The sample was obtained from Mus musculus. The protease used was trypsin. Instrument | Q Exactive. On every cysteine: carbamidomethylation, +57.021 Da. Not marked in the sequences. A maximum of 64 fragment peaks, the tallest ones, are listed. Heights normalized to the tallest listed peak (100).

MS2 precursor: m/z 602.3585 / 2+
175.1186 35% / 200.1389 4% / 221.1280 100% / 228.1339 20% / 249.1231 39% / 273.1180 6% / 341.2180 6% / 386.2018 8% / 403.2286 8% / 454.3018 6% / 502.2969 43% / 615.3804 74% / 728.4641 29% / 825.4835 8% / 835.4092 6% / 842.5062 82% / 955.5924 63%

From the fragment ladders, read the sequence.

Precursor (2+) at m/z 602.3585: neutral mass 1202.702 Da.

Series: y; read from: C-terminus; start: water plus a proton (19.018):
y1 175.1186: +156.1008 = R
y3 403.2286: +228.1100 = possibly D + L/I, or E + V, or M + P (order not shown)
y4 502.2969: +99.0683 = V
y5 615.3804: +113.0835 = L/I
y6 728.4641: +113.0837 = L/I
y7 842.5062: +114.0421 = N
y8 955.5924: +113.0862 = L/I
From the end of the y ladder to the whole peptide (MH+): 248.12 = possibly F + T (order not shown)

Together the steps give {248.12}LNLLV{228.1100}R, with each open stretch written as its mass. Read L as L or I.

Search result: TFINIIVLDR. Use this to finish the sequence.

TF accounts for the 248.12 gap (calc. 248.116).
LD accounts for the 228.1100 gap (calc. 228.111).
Calculated mass 1202.702 Da; observed 1202.702 Da.

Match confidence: 99%
Fragment matches:
221.1280,a2
842.5062,y7
615.3804,y5
955.5924,y8
502.2969,y4
249.1231,b2
175.1186,y1
728.4641,y6
228.1339,IN internal
825.4835,y7-NH3
386.2018,y3-NH3
403.2286,y3
341.2180,INI internal
273.1180,y2-NH3
454.3018,INII internal
200.1389,IN-CO internal